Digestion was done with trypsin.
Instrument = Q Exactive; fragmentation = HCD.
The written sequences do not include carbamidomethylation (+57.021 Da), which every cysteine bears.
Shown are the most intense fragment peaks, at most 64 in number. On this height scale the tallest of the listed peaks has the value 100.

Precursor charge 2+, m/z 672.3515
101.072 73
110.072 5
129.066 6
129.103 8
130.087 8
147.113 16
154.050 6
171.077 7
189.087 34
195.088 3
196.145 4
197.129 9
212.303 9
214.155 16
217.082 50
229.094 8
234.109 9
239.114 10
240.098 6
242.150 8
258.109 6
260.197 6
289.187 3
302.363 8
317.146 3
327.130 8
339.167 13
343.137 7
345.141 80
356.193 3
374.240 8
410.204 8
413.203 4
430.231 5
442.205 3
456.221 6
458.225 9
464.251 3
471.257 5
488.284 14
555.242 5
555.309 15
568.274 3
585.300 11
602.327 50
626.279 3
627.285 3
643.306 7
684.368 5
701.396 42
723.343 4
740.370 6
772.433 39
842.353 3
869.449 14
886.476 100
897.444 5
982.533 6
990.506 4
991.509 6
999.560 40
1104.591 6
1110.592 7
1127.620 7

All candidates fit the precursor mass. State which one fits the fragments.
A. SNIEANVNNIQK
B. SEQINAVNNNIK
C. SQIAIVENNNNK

B

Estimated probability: 0.99
Ion assignments: imm(Q) 101.072; y1-18 129.103; y1-17 130.087; y1 147.113; a2 189.087; internal QI-28 214.155; b2 217.082; internal NN 229.094; internal EQ-18 240.098; internal QI 242.150; internal EQ 258.109; y2 260.197; a3 317.146; b3-18 327.130; internal NNN 343.137; b3 345.141; internal QIN 356.193; y3 374.240; a4 430.231; internal VNNN 442.205; internal NNNI 456.221; b4 458.225; y4-17 471.257; y4 488.284; b5-17 555.242; y5-17 585.300; y5 602.327; b6-17 626.279; b6 643.306; y6-17 684.368; y6 701.396; y7 772.433; y8-17 869.449; y8 886.476; y9-17 982.533; y9 999.560; y10-17 1110.592; y10 1127.620